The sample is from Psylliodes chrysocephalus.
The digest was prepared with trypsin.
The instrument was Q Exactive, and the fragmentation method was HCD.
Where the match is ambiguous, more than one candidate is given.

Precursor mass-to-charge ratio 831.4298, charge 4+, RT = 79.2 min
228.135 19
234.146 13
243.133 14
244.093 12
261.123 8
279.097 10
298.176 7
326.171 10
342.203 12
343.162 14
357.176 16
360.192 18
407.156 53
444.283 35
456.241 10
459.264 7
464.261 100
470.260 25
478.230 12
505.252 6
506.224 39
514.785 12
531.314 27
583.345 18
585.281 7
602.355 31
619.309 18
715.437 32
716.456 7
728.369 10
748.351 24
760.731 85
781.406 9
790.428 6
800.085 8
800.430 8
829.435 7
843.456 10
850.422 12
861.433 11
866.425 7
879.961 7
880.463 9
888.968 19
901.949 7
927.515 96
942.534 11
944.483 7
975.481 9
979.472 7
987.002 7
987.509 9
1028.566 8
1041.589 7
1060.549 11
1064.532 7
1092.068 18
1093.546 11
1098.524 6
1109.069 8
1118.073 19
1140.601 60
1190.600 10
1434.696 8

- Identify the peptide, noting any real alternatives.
  YDQVIEINLDTLEPHVNGPFTPDLASPISK
Certainty: 99%

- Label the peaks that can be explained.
  464.261 y9(2+); 927.515 y9; 407.156 b3; 506.224 b4; 444.283 y4; 715.437 y7; 602.355 y6; 531.314 y5; 470.260 QVIE internal; 748.351 b6; 228.135 QV internal; 888.968 y17(2+); 1118.073 y21(2+); 619.309 b5; 357.176 EIN internal; 343.162 DQV internal; 243.133 IE internal; 234.146 y2; 478.230 a4; 514.785 y10(2+); 342.203 VIE internal; 244.093 DQ internal; 1060.549 y20(2+); 861.433 b7; 326.171 PDL internal; 279.097 b2; 880.463 y17-NH3(2+); 975.481 b8; 1028.566 y10; 1109.069 y21-H2O(2+); 879.961 y17-H2O(2+); 298.176 SPI internal; 944.483 y18-H2O(2+); 505.252 PHVNG internal